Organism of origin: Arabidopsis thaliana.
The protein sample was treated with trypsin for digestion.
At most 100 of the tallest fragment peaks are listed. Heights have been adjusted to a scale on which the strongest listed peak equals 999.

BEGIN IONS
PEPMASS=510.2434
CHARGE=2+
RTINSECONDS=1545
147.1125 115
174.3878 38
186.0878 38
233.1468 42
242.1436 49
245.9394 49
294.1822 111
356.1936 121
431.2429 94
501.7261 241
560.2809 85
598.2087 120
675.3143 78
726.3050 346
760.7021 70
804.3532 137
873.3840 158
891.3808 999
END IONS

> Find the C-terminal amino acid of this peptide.
K (lysine).

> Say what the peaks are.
{"147.1125": "y1 +K", "294.1822": "y2 +F", "431.2429": "y3 +H", "560.2809": "y4 +E", "675.3143": "y5 +D", "804.3532": "y6 +E", "891.3808": "y7 +S", "726.3050": "b6", "873.3840": "b7 +F", "501.7261": "p-NH3++"}

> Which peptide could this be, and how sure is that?
KSEDEHFK
Confidence in the match: secure